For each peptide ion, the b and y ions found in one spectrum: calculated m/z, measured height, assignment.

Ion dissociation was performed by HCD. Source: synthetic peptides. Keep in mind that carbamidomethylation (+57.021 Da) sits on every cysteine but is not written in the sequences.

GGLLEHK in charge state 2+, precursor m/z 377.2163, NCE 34
413.214  100 y3; 526.298  35 y4; 228.134  31 b3; 147.113  17 y1

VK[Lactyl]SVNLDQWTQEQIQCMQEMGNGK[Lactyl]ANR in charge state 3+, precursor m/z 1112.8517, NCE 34
788.401  100 y7; 175.119  92 y1; 919.441  81 y8; 1048.484  55 y9; 300.192  54 b2; 617.337  48 y5; 360.199  41 y3; 1176.543  37 y10;
1307.583  32 y11; 1097.986  31 y18^2; 828.446  25 b7; 289.162  24 y2; 387.224  21 b3; 731.379  21 y6; 956.505  19 b8; 560.315  15 y4

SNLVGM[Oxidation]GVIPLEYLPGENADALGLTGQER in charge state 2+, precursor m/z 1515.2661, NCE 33
1527.740  100 y15; 944.516  47 y9; 315.166  30 b3; 760.395  27 y7; 1640.824  18 y16; 1244.623  17 y12; 202.082  17 b2; 774.381  17 b8;
175.119  14 y1; 873.479  12 y8; 1803.887  12 y17; 675.313  12 b7; 590.289  11 y5; 887.466  11 b9; 471.256  10 b5; 489.242  9 y4;
1059.543  7 y10; 414.235  7 b4; 618.292  7 b6; 1430.687  7 y14; 1130.580  6 y11; 432.220  5 y3; 703.373  4 y6

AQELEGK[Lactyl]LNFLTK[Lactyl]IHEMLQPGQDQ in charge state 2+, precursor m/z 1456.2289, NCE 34
544.236  100 y5; 329.146  18 b3; 200.103  16 b2; 442.230  13 b4; 1182.521  7 y10; 262.103  6 y2; 447.183  6 y4; 147.076  6 y1;
1055.537  6 b9; 1295.605  6 y11

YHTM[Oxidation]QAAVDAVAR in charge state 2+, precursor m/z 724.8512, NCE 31
301.130  100 b2; 643.320  27 y12^2; 1148.573  27 y11; 416.262  22 y4; 900.490  18 y9; 402.177  16 b3; 772.431  15 y8; 175.119  15 y1;
701.394  12 y7; 630.357  9 y6; 1047.525  8 y10; 531.289  5 y5; 819.345  4 b7; 549.213  2 b4; 246.156  2 y2; 918.414  2 b8;
748.308  2 b6; 677.271  1 b5; 345.224  1 y3; 410.176  1 b7^2; 1033.441  1 b9; 574.790  1 y11^2; 552.743  1 b10^2; 1104.478  1 b10;
459.711  1 b8^2; 1274.583  1 b12

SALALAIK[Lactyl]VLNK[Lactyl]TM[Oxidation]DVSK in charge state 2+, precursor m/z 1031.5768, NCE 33
527.319  100 b6; 272.160  96 b3; 343.198  80 b4; 1123.566  67 y9; 1222.635  61 y10; 1010.482  60 y8; 1422.751  54 y11; 696.323  40 y6;
234.145  38 y2; 456.282  36 b5; 147.113  26 y1; 1606.872  25 y13; 595.276  24 y5; 896.439  23 y7; 840.519  21 b8; 1535.835  20 y12;
640.403  20 b7; 448.240  15 y4; 1366.830  12 b12; 159.076  11 b2; 333.213  10 y3

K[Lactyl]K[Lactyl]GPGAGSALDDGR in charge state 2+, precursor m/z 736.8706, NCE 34
1072.502  100 y12; 175.119  33 y1; 1015.480  31 y11; 790.369  20 y8; 232.140  18 y2; 458.261  18 b3; 401.239  17 b2; 347.167  13 y3;
508.244  9 y11^2; 918.428  9 y10; 1272.618  7 y13; 861.406  7 y9; 536.755  5 y12^2; 646.315  5 y6; 462.194  4 y4; 575.278  4 y5;
733.348  3 y7; 636.813  2 y13^2

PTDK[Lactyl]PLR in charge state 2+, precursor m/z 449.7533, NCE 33
801.446  100 y6; 585.372  72 y4; 700.399  61 y5; 175.119  44 y1; 385.256  33 y3; 199.108  20 b2; 314.135  6 b3; 514.251  3 b4;
288.203  2 y2; 401.227  2 y6^2; 293.190  1 y4^2; 611.304  1 b5

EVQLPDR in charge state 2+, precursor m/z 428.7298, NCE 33
387.199  100 y3; 175.119  50 y1; 628.341  44 y5; 500.283  41 y4; 290.146  5 y2; 357.177  4 b3; 229.118  4 b2; 727.410  1 y6

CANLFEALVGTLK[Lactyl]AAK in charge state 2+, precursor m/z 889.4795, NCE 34
760.456  100 y7; 1319.757  65 y12; 1172.688  64 y11; 859.525  61 y8; 1043.646  60 y10; 972.609  47 y9; 489.303  44 y4; 289.187  28 y3;
703.435  18 y6; 602.387  16 y5; 1432.841  11 y13; 218.150  10 y2; 147.113  10 y1; 1546.884  5 y14; 1075.524  3 b10

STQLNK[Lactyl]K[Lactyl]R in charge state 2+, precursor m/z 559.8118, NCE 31
689.394  100 y4; 802.478  85 y5; 175.119  70 y1; 930.537  43 y6; 375.235  41 y2; 189.087  35 b2; 575.351  33 y3; 317.146  24 b3;
516.296  10 y7^2; 430.230  8 b4; 345.201  8 y4^2; 401.743  6 y5^2; 465.772  6 y6^2; 744.389  2 b6; 544.273  2 b5; 1031.584  1 y7